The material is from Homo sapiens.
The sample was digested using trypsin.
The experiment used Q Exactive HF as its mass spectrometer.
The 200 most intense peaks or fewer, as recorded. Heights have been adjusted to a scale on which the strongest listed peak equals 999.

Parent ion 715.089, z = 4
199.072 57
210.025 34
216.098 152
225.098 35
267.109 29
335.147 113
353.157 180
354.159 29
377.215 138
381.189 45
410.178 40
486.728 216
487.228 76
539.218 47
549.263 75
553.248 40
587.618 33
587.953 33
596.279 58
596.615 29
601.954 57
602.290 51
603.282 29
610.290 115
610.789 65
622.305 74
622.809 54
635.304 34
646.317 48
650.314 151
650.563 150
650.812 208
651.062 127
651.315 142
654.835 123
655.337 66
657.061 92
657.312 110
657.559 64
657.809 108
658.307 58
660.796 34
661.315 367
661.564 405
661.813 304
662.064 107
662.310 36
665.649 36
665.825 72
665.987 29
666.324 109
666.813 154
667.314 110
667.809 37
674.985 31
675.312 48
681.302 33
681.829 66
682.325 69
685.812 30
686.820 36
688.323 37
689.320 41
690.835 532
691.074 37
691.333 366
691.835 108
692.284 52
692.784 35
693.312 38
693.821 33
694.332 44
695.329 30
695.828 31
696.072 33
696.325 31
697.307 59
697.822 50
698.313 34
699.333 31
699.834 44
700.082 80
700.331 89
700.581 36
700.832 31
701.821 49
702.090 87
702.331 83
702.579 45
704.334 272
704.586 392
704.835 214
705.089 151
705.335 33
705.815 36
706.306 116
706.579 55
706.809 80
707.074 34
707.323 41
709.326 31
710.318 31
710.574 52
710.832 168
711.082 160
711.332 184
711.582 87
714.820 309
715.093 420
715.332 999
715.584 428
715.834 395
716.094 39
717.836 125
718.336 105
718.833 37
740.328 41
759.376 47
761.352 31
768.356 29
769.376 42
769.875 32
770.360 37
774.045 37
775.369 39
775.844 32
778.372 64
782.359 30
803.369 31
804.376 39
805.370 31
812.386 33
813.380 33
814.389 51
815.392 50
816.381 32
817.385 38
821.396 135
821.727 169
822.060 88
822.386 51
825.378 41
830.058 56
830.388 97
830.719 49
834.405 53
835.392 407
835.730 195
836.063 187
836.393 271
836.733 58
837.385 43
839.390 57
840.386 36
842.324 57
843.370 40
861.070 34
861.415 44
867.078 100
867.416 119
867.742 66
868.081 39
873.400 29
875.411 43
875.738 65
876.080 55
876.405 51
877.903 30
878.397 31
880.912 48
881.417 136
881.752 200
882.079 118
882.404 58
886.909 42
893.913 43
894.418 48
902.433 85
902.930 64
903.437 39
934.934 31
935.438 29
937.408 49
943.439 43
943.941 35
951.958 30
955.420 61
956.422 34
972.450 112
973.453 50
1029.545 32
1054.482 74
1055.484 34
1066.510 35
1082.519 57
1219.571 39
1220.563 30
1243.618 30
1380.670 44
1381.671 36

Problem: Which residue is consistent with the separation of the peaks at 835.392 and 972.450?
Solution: Measured gap 137.058 versus residue mass 137.059: a match to histidine (H).

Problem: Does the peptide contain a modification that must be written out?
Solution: Yes. Mods: citrullination on R13.

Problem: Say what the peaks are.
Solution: {"377.215": "y3", "549.263": "y5", "650.314": "y6", "778.372": "y7", "835.392": "y8", "972.450": "y9", "486.728": "y9^2+", "1243.618": "y12", "622.305": "y12^2+", "1380.670": "y13", "690.835": "y13^2+", "769.376": "y14^2+", "902.433": "y16^2+", "601.954": "y16^3+", "951.958": "y17^2+", "881.417": "y24^3+", "661.315": "y24^4+", "216.098": "b2", "353.157": "b3", "410.178": "b4", "539.218": "b5", "842.324": "b8", "955.420": "b9", "1054.482": "b10", "596.279": "b11^2+", "660.796": "b12^2+", "886.909": "b16^2+", "943.439": "b17^2+", "674.985": "b18^3+", "770.360": "b21^3+", "761.352": "y7-17", "817.385": "y8-18", "681.829": "y13-18^2+", "682.325": "y13-17^2+", "825.378": "y15-17^2+", "893.913": "y16-17^2+", "199.072": "b2-17", "335.147": "b3-18", "937.408": "b9-18", "877.903": "b16-18^2+", "934.934": "b17-17^2+", "710.574": "parent-18^4+", "710.832": "parent-17^4+", "354.159": "b3 isotope", "487.228": "y9^2+ isotope", "602.290": "y16^3+ isotope", "622.809": "y12^2+ isotope", "661.564": "y24^4+ isotope", "661.813": "y24^4+ 2nd isotope", "662.064": "y24^4+ 3rd isotope", "691.333": "y13^2+ isotope", "691.835": "y13^2+ 2nd isotope", "711.082": "parent-17^4+ isotope", "711.332": "parent-17^4+ 2nd isotope", "711.582": "parent-17^4+ 3rd isotope", "769.875": "y14^2+ isotope", "836.393": "y8 isotope", "878.397": "b16-18^2+ isotope", "881.752": "y24^3+ isotope", "882.079": "y24^3+ 2nd isotope", "894.418": "y16-17^2+ isotope", "902.930": "y16^2+ isotope", "903.437": "y16^2+ 2nd isotope", "935.438": "b17-17^2+ isotope", "943.941": "b17^2+ isotope", "956.422": "b9 isotope", "973.453": "y9 isotope", "1055.484": "b10 isotope", "1381.671": "y13 isotope"}

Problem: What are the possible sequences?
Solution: SQHGESESIVHER[+0.9840]HGTIHGQTGDTTR
Conf.: 0.90